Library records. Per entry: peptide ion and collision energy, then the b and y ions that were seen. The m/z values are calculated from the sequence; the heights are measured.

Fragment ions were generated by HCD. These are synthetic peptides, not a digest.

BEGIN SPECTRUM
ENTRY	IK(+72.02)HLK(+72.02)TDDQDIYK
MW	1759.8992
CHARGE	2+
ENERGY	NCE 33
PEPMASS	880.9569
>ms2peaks
147.1128|34 <y1>
310.1761|72 <y2>
314.2074|27 <b2>
423.2602|23 <y3>
433.2607|31 <b6^2>
451.2664|100 <b3>
490.7742|3 <b7^2>
538.2871|12 <y4>
548.2877|5 <b8^2>
564.3504|22 <b4>
612.3170|6 <b9^2>
666.3457|23 <y5>
669.8304|20 <b10^2>
724.3568|71 <y11^2>
764.4665|35 <b5>
781.3727|17 <y6>
824.4149|23 <y12^2>
865.5142|9 <b6>
896.3996|13 <y7>
980.5411|10 <b7>
997.4473|41 <y8>
1095.5681|16 <b8>
1197.5634|61 <y9>
1223.6266|6 <b9>
1310.6475|51 <y10>
1338.6536|55 <b10>
1447.7063|41 <y11>
1451.7377|16 <b11>
1614.8010|3 <b12>
END SPECTRUM

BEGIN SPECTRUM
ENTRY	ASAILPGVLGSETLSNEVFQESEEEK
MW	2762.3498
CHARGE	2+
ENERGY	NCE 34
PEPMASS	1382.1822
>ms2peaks
147.1128|11 <y1>
159.0764|8 <b2>
230.1135|90 <b3>
276.1554|19 <y2>
343.1976|100 <b4>
405.1980|15 <y3>
456.2816|18 <b5>
534.2406|11 <y4>
621.2726|48 <y5>
709.4243|14 <b8>
750.3152|29 <y6>
878.3738|34 <y7>
899.4049|5 <y15^2>
1025.4421|61 <y8>
1124.5106|23 <y9>
1154.5450|7 <y21^2>
1253.5532|15 <y10>
1367.5962|9 <y11>
1454.6282|30 <y12>
1668.7599|10 <y14>
1884.8345|6 <y16>
1941.8560|9 <y17>
END SPECTRUM

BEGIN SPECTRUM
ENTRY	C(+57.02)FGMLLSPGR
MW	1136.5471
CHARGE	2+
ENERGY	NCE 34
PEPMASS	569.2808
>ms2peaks
175.1190|29 <y1>
308.1064|17 <b2>
329.1932|19 <y3>
365.1278|60 <b3>
416.2252|38 <y4>
496.1683|5 <b4>
529.3093|45 <y5>
642.3933|49 <y6>
773.4338|20 <y7>
830.4553|100 <y8>
977.5237|10 <y9>
END SPECTRUM

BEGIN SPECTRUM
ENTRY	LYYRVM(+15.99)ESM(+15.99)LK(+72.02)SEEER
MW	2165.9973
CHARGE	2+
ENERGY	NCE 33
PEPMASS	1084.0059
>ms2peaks
175.1190|39 <y1>
304.1616|100 <y2>
1205.5330|30 <b9>
1318.6171|54 <b10>
1518.7332|19 <b11>
END SPECTRUM

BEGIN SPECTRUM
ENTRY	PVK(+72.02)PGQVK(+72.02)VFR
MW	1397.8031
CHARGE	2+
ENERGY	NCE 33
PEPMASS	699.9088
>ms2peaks
175.1190|7 <y1>
197.1284|8 <b2>
322.1874|2 <y2>
397.2445|23 <b3>
421.2558|1 <y3>
501.7902|10 <y8^2>
601.8482|9 <y9^2>
621.3719|3 <y4>
720.4403|3 <y5>
848.4988|2 <y6>
905.5203|11 <y7>
1002.5731|100 <y8>
1202.6892|15 <y9>
1301.7576|2 <y10>
END SPECTRUM

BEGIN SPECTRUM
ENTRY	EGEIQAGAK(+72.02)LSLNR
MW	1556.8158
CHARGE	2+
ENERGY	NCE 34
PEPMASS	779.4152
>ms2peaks
175.1190|100 <y1>
187.0713|18 <b2>
316.1139|41 <b3>
489.2780|16 <y4>
930.5367|44 <y8>
1001.5738|53 <y9>
1129.6324|41 <y10>
END SPECTRUM

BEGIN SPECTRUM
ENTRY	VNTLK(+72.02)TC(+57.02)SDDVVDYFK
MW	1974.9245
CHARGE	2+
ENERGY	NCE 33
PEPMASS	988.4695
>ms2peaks
147.1128|95 <y1>
214.1186|72 <b2>
294.1812|23 <y2>
315.1663|100 <b3>
428.2504|38 <b4>
457.2445|49 <y3>
572.2715|62 <y4>
671.3399|57 <y5>
1087.4943|25 <y9>
END SPECTRUM

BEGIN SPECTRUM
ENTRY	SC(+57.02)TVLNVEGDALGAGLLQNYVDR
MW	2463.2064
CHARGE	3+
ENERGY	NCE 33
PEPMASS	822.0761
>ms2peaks
175.1190|61 <y1>
248.0699|21 <b2>
290.1459|22 <y2>
349.1176|16 <b3>
389.2143|17 <y3>
448.1860|16 <b4>
552.2776|19 <y4>
561.2701|14 <b5>
666.3206|52 <y5>
675.3130|9 <b6>
774.3815|24 <b7>
794.3792|87 <y6>
907.4632|99 <y7>
1020.5472|21 <y8>
1075.4724|14 <b10>
1077.5687|85 <y9>
1146.5095|17 <b11>
1148.6058|17 <y10>
1205.6273|100 <y11>
1259.5936|9 <b12>
1318.7114|16 <y12>
END SPECTRUM

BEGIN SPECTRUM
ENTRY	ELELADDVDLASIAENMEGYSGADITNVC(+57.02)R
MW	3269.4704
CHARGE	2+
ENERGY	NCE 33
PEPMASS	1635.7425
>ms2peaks
243.1339|56 <b2>
335.1496|44 <y2>
485.2606|45 <b4>
649.3086|92 <y5>
762.3927|100 <y6>
1000.4460|47 <y18^2>
1000.4470|47 <b9>
1005.4782|71 <y9>
1092.5103|92 <y10>
1312.5950|98 <y12>
END SPECTRUM

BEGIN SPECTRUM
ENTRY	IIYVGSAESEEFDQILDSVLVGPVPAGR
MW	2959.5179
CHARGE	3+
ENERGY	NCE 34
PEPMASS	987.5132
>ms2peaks
175.1190|13 <y1>
227.1754|29 <b2>
232.1404|7 <y2>
390.2387|21 <b3>
400.2303|31 <y4>
489.3072|8 <b4>
499.2987|2 <y5>
596.3515|46 <y6>
633.3607|3 <b6>
653.3729|100 <y7>
704.3978|2 <b7>
752.4413|42 <y8>
833.4404|7 <b8>
865.5254|42 <y9>
964.5938|6 <y10>
1049.5150|2 <b10>
1051.6259|11 <y11>
1064.5497|7 <y20^2>
1166.6528|12 <y12>
1178.5576|7 <b11>
1279.7368|10 <y13>
1325.6260|2 <b12>
1440.6530|4 <b13>
1568.7115|5 <b14>
END SPECTRUM

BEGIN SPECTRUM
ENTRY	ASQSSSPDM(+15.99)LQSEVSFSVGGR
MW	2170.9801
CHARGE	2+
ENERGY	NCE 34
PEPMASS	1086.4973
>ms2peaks
159.0764|39 <b2>
175.1190|100 <y1>
232.1404|50 <y2>
287.1350|44 <b3>
END SPECTRUM

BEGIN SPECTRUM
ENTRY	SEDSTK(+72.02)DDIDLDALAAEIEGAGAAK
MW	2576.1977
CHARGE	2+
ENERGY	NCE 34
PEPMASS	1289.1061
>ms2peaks
147.1128|18 <y1>
217.0819|24 <b2>
218.1499|28 <y2>
289.1870|10 <y3>
332.1089|32 <b3>
346.2085|61 <y4>
417.2456|26 <y5>
419.1409|10 <b4>
474.2671|100 <y6>
520.1885|5 <b5>
603.3097|62 <y7>
716.3937|45 <y8>
835.3316|9 <b7>
845.4363|39 <y9>
916.4734|65 <y10>
950.3585|18 <b8>
987.5106|74 <y11>
1100.5946|34 <y12>
1171.6317|36 <y13>
1178.4695|8 <b10>
1286.6587|38 <y14>
1399.7427|25 <y15>
1514.7697|44 <y16>
1590.7017|5 <b14>
1627.8538|16 <y17>
1742.8807|11 <y18>
1857.9076|10 <y19>
END SPECTRUM

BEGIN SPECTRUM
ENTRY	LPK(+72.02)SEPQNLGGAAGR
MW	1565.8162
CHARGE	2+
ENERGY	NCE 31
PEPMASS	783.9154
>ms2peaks
175.1190|10 <y1>
211.1441|15 <b2>
232.1404|11 <y2>
303.1775|5 <y3>
374.2146|4 <y4>
411.2602|58 <b3>
431.2361|11 <y5>
470.7516|9 <y10^2>
483.7482|1 <b8^2>
488.2576|31 <y6>
498.2922|15 <b4>
535.2729|1 <y11^2>
540.2902|2 <b9^2>
597.3117|1 <b11^2>
601.3416|10 <y7>
627.3348|23 <b5>
668.3488|1 <b13^2>
678.8469|3 <y13^2>
715.3846|12 <y8>
724.3876|1 <b6>
727.3734|91 <y14^2>
843.4431|4 <y9>
852.4462|2 <b7>
940.4959|100 <y10>
966.4891|1 <b8>
1069.5385|6 <y11>
1136.5946|1 <b10>
1156.5706|15 <y12>
END SPECTRUM